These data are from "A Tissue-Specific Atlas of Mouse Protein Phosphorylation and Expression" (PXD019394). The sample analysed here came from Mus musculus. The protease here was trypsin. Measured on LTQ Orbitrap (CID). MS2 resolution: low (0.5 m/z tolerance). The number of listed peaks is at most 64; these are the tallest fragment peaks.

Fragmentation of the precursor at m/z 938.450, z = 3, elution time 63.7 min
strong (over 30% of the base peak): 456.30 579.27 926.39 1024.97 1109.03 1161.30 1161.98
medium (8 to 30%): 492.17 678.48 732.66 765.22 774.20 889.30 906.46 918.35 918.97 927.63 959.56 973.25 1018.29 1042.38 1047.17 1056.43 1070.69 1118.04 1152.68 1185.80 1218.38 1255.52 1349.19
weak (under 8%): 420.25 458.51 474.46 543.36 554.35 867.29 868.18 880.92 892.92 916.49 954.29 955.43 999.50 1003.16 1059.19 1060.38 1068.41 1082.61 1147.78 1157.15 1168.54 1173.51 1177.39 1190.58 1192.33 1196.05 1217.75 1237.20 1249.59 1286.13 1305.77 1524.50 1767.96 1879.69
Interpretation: DQAQFLADEEAMPALFSALSVSSTER
Confidence: probable
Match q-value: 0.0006
From protein: Scm polycomb group protein like 2 (Scml2, B1AVB3)
Position in protein: 593-618
Species: Mus musculus
Observed mass: 2812.328 Da
Residues the ladder does not order: D1-Q4, F5-L6, D8-E9, E10-A11, P13-L19, S23-T24, E25-R26
Ion assignments: 492.17 is y4, 579.27 is y5, 732.66 is y14^2, 765.22 is y7, 774.20 is b7, 889.30 is b8 or b16^2, 959.56 is b18-H2O^2, 1018.29 is b9, 1024.97 is b19^2, 1047.17 is y20-H2O^2, 1056.43 is y20^2, 1068.41 is b20^2, 1109.03 is b21-H2O^2, 1118.04 is b21^2, 1152.68 is b22-H2O^2, 1161.30 is b22^2, 1185.80 is y22^2, 1196.05 is b23-H2O^2, 1218.38 is b11, 1255.52 is b24^2